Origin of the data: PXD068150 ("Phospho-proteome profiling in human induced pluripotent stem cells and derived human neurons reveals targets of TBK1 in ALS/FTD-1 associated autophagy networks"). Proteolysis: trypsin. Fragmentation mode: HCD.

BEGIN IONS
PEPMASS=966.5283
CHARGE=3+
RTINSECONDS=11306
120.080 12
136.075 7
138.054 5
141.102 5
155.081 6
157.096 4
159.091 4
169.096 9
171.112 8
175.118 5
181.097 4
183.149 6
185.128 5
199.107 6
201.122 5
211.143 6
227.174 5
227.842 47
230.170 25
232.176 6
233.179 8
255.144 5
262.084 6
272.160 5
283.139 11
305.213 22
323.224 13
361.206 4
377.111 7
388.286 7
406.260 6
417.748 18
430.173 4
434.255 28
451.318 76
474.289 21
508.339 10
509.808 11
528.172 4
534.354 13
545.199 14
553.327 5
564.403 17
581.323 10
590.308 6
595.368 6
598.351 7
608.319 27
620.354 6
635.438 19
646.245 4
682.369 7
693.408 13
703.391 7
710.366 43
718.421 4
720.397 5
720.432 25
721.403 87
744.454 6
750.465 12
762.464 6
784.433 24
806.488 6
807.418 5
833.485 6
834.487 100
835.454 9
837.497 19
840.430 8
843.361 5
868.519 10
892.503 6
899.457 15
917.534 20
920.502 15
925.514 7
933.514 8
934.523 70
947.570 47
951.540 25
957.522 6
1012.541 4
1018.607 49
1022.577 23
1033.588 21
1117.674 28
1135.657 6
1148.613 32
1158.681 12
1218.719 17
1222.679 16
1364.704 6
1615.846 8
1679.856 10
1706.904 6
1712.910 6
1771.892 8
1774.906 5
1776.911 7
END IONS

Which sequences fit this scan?
[+304.2071]-ESSLILAVTPANM[+15.9949]DLANSDALK[+304.2071] (very high, 99%)

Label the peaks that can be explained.
* 141.102 = int PA-CO
* 169.096 = int PA
* 171.112 = int AV
* 181.097 = int TP-H2O
* 185.128 = int LA
* 199.107 = int TP
* 201.122 = int SL
* 227.174 = int LI
* 262.084 = int NM[+15.9949]
* 272.160 = int AVT
* 283.139 = int PAN
* 305.213 = tag ion
* 377.111 = int NM[+15.9949]D
* 406.260 = a1
* 430.173 = int PANM[+15.9949]
* 434.255 = b1
* 451.318 = y1
* 545.199 = int PANM[+15.9949]D
* 564.403 = y2
* 590.308 = b3-H2O
* 608.319 = b3
* 635.438 = y3
* 693.408 = a4
* 703.391 = b4-H2O
* 721.403 = b4
* 750.465 = y4
* 806.488 = a5
* 834.487 = b5
* 837.497 = y5
* 840.430 = y13++
* 947.570 = b6
* 951.540 = y6
* 1018.607 = b7
* 1022.577 = y7
* 1117.674 = b8
* 1135.657 = y8
* 1218.719 = b9
* 1615.846 = y13-CH4SO
* 1679.856 = y13